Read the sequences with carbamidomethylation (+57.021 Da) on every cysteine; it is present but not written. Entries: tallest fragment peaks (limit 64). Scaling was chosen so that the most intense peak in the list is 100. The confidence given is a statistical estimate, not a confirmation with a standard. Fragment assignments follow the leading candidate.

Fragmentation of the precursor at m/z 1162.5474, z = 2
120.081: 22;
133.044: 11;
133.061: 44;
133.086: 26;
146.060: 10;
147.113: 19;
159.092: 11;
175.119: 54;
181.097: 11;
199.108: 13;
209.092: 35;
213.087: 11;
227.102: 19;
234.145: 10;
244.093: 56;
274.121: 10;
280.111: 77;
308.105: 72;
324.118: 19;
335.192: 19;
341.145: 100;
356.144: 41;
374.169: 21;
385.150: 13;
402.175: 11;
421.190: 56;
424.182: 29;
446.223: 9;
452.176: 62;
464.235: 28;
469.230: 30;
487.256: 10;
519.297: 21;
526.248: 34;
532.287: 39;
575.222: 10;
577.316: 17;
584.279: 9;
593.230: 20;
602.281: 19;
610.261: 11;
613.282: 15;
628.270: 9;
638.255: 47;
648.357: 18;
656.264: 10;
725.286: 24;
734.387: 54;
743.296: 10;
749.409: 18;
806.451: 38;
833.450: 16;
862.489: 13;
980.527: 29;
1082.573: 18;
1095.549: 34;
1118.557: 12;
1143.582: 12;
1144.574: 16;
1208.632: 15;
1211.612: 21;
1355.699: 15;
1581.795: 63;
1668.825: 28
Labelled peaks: 147.113 y1 +K; 519.297 y4 +CLV; 734.387 y6 +SQ; 833.450 y7 +V; 980.527 y8 +F; 1095.549 y9 +D; 1208.632 y10 +I; 1355.699 y11 +F; 1581.795 y13 +PE; 1668.825 y14 +S; 227.102 b2 +EP; 656.264 b5 +DQW; 743.296 b6 +S; 209.092 b2-H2O; 324.118 b3-H2O; 452.176 b4-H2O; 638.255 b5-H2O; 725.286 b6-H2O; 199.108 a2; 628.270 a5; 341.145 internal PDQ; 374.169 internal PEF; 402.175 internal QWS; 487.256 internal PEFI; 602.281 internal PEFID; 120.081 imm F; 133.044 imm C(cam); 159.092 imm W
Plausible peptides:
1. EPDQWSPEFIDFVSQCLVK | very strong
Modifications: only the fixed ones
Calculated monoisotopic mass: 2323.0831 Da
Precursor mass error: -1.2 ppm
Intensity explained: 45%
Cleavages seen: 11 of 18
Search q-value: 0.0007
Order not shown by the fragments: E1-P2, D3-W5, P7-E8, S14-Q15, C16-V18

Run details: Species listed for the study: Spodoptera frugiperda and Trichoplusia ni. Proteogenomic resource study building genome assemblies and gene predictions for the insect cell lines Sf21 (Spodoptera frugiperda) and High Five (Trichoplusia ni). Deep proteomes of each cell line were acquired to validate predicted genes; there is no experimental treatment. Conditions of this sample: strain: Sf21; material: cells; extract: tryptic peptides, high pH reversed-phase prefractionated; method: MaxQuant Andromeda peak list, HCD FTMS. Protein cleavage by trypsin. Multiply charged fragments may be listed at their singly charged m/z, since the data were charge-deconvoluted.